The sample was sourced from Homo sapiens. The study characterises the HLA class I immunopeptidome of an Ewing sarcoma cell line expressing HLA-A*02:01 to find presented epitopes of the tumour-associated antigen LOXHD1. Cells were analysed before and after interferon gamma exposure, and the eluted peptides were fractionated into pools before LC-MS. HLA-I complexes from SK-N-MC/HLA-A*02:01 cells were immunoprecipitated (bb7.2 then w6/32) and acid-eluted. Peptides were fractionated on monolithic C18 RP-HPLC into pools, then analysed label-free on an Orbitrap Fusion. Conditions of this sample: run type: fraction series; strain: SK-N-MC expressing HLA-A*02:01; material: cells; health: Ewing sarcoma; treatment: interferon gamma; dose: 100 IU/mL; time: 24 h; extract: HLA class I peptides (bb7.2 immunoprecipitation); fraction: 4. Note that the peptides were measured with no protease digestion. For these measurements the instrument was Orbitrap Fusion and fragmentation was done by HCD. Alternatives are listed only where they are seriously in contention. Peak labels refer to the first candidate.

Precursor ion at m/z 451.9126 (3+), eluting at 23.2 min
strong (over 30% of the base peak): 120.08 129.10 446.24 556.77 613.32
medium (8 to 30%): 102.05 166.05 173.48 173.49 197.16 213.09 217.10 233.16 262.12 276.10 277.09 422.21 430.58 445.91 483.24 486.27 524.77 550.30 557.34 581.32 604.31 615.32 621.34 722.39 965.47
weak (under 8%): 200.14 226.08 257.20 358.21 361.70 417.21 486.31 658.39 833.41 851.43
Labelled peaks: imm. E = 102.05; imm. F = 120.08; y1 = 166.05; AK internal = 200.14; KK internal = 257.20; FN internal = 262.12; y2-18 = 276.10; y2-17 = 277.09; y3-64 = 358.21; y6^2 = 361.70; y7-18^2 = 417.21; y3 = 422.21; precursor-64^3 = 430.58; precursor-18^3 = 445.91; precursor-17^3 = 446.24; y8^2 = 483.24; b4-17 = 486.27; y4-64 = 486.31; y9-64^2 = 524.77; y4 = 550.30; y9^2 = 556.77; y5-64 = 557.34; y10-64^2 = 581.32; y5-17 = 604.31; y10^2 = 613.32; b5-17 = 615.32; y5 = 621.34; y6-64 = 658.39; y6 = 722.39; y7-18 = 833.41; y7 = 851.43; y8 = 965.47
Matches:
1. KLFNETAKKQM(ox) (very high)
Modifications: oxidation on M11; Calculated monoisotopic mass: 1352.7122 Da; Intensity explained: 74%; Protein match: Small kinetochore-associated protein (KNSTRN, Q9Y448)